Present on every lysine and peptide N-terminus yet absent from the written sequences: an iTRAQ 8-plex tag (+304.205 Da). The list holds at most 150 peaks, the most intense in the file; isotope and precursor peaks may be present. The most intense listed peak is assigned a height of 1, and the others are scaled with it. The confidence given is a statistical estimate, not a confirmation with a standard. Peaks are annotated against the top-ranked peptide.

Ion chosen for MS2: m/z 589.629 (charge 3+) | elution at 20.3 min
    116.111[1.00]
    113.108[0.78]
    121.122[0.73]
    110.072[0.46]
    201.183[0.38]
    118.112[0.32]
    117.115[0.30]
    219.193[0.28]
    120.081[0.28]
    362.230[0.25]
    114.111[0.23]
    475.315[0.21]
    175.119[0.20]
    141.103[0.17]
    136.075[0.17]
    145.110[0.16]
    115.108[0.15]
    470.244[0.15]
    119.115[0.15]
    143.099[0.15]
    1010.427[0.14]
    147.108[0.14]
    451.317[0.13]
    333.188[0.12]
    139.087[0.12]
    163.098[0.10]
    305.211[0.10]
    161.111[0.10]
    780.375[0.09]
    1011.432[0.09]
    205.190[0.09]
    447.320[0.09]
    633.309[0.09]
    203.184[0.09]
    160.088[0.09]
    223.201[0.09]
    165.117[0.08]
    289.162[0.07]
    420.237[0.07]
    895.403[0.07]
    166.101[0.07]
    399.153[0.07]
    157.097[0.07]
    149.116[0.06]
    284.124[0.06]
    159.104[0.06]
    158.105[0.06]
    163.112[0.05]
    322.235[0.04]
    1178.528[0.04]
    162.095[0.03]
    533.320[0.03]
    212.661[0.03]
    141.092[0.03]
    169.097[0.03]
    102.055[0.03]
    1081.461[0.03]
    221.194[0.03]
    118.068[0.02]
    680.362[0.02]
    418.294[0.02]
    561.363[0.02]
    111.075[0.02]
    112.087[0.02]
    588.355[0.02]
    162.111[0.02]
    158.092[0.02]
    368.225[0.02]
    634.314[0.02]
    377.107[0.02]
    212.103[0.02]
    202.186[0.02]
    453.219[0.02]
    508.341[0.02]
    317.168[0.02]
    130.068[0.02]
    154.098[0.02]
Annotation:
y(1)	175.119
y(3)	333.188
y(4)	470.244
y(5)	633.309
y(6)	780.375
y(7)	895.403
y(8)	1010.427
y(9)	1081.461
y(10)	1178.528
b(1)	362.230
b(2)	475.315
y(1)-NH3	158.092
y(4)-NH3	453.219
a(2)	447.320
a(3)	561.363
int. PAD	284.124
Imm-H	110.072
Imm-R-NH3	112.087
Imm-Y	136.075
intact tag	305.211
reporter ion	113.108
reporter ion	114.111
reporter ion	115.108
reporter ion	116.111
reporter ion	117.115
reporter ion	118.112
reporter ion	119.115
reporter ion	121.122
Imm-H M+1	111.075
y(5) M+1	634.314
y(8) M+1	1011.432
Interpretation: GLNPADDFYHGTR, probability 99%
Mods: only the fixed ones
Explained intensity: 64%
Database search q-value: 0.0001
Source protein: Dihydropyrimidinase like 4 (A0A3Q1FNV8)
Location: 82-94
Neutral mass: 1765.865 Da
Order not shown by the fragments: G11-T12

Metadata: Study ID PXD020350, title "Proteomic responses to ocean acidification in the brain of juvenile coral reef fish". Sample species: Acanthochromis polyacanthus. Experimental condition: material: whole brain; time: juvenile, 5 weeks old; extract: protein, tryptic peptides, SCX fractionated; mixed channels: control and elevated CO2 (short-term, long-term, inter-generational) for sensitive and tolerant parental phenotypes. The peptides come from proteins digested with trypsin. Data were collected on Q Exactive HF.